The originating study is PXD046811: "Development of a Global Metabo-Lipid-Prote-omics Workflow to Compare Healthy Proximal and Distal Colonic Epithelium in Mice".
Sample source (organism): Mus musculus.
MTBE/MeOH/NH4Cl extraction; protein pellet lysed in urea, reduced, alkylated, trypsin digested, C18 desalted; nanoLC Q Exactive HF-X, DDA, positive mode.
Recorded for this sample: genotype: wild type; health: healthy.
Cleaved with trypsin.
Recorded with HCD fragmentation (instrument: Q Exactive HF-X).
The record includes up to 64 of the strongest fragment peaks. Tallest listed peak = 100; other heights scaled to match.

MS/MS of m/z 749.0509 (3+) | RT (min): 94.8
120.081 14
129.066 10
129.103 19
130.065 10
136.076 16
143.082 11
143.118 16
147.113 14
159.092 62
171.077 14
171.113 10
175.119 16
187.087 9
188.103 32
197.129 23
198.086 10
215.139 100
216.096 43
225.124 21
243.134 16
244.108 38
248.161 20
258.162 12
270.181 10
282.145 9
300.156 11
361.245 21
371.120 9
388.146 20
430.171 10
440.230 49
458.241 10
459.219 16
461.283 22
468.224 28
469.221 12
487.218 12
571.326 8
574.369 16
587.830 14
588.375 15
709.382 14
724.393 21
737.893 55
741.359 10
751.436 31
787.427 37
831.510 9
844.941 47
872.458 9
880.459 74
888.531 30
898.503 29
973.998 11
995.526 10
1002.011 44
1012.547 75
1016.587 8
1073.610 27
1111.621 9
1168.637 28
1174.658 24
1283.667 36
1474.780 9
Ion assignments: 143.12 internal-IG-CO, 159.09 imm W, 171.11 internal-IG, 175.12 y1, 215.14 a2, 225.12 b2-H2O, 243.13 b2, 244.11 internal-GW, 282.15 b3-H2O, 300.16 b3, 430.17 internal-GWAD, 461.28 y4, 468.22 b4-H2O, 574.37 y5, 587.83 y12 2+, 709.38 y14 2+, 737.89 y15 2+, 787.43 y16 2+, 831.51 y8, 844.94 y17 2+, 880.46 y18 2+, 888.53 y9, 1002.01 y20 2+, 1016.59 y10, 1073.61 y11, 1174.66 y12, 1474.78 y15
Likeliest peptide: EIGWADVGGWTGQGGSILGTKR
How sure: secure
Other possibilities: n/a
Formula: C99H153N29O31 | Calculated monoisotopic mass: 2244.1287 Da | Explained intensity: 52% | Source protein: ATP-dependent 6-phosphofructokinase, platelet type (Pfkp, Q9WUA3) | Location: 459-480 | Observed mass: 2244.131 Da | Stretches of unproven order: E1-I2, G9-W10, G15-I17, G19-K21
Another precursor seems to contribute: NTDGVNFYNILTK, 2+, precursor 749.88. Ions: 147.11 y1, 248.16 y2, 361.25 y3, 388.15 b4, 487.22 b5, 588.38 y5, 751.44 y6, 898.50 y7, 1012.55 y8, 1111.62 y9, 1168.64 y10, 1283.67 y11